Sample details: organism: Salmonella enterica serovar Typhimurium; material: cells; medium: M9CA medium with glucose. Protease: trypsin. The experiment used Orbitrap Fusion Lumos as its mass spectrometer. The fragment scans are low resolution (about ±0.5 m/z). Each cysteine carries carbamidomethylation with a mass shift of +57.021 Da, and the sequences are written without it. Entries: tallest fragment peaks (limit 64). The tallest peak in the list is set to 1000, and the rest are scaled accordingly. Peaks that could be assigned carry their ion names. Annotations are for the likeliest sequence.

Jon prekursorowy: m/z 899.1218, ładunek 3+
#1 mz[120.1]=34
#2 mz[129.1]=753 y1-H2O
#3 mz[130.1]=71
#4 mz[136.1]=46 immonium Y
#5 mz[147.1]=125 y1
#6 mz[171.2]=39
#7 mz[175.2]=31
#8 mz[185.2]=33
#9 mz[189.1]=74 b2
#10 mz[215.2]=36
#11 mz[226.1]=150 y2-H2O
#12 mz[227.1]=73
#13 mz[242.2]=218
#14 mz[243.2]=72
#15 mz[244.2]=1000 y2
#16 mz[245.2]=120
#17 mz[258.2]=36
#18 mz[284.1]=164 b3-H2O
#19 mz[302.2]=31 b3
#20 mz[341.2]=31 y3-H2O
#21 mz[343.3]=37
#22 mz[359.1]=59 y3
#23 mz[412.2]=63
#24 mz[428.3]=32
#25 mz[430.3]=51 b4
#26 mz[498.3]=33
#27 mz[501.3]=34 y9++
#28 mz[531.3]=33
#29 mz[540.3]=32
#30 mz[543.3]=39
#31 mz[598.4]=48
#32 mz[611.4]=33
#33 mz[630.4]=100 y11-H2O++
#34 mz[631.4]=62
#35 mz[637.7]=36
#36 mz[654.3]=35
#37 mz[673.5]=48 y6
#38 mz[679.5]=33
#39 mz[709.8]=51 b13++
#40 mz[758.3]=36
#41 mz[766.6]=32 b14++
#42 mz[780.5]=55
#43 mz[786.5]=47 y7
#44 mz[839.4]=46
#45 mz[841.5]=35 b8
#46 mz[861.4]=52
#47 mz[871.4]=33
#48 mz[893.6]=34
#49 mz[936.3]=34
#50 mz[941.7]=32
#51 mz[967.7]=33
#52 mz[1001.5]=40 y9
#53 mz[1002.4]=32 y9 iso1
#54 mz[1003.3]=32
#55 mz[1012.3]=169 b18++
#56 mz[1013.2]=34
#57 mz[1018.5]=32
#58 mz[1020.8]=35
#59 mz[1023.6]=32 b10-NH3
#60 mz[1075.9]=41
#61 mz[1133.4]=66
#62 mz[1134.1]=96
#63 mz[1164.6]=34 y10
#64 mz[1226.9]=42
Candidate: STLKPEGQQALDQLYSQLSNLDPK and a sodium ion in place of a proton (+21.982 Da), position not fixed by the fragments
Certainty: 90%
Precursor neutral mass: 2694.344 Da